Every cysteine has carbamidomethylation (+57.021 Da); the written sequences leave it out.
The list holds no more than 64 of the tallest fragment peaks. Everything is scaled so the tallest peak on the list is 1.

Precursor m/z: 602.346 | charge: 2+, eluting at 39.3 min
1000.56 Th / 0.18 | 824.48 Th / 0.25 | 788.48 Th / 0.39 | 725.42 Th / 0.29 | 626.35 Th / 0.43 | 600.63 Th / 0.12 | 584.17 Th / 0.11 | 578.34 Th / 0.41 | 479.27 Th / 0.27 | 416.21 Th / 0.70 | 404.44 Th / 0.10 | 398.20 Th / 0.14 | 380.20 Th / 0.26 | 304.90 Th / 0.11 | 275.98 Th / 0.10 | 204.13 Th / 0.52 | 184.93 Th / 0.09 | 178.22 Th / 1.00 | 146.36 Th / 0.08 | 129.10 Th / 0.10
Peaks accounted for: 204.13 y2, 416.21 y4, 626.35 y6, 725.42 y7, 824.48 y8, 380.20 b2, 479.27 b3, 578.34 b4, 788.48 b6, 1000.56 b8, 129.10 y1-H2O, 398.20 y4-H2O
Candidate peptides:
  K[GG]HVVPLPDGK, 99%
PTMs: a diglycine remnant of ubiquitin on K1
Chemical formula: C54H90N16O15
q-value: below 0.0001
From protein: E3 ubiquitin-protein ligase RNF213 (RNF213, Q63HN8)
Protein positions: 596-605
Organism: Homo sapiens
Observed mass: 1202.677 Da
Residues the ladder does not order: K1-H2, P5-L6, P7-D8, G9-K10

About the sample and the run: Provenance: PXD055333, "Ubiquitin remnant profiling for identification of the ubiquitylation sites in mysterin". The analysed material came from Homo sapiens. Sample details: strain: HEK293T; material: cells; genotype: mysterin RZ finger mutant (H4509A) overexpression; extract: K-ε-GG ubiquitin remnant peptide enrichment. The protein sample was treated with trypsin for digestion. Mass spectrometer Orbitrap Fusion Lumos, fragmentation HCD.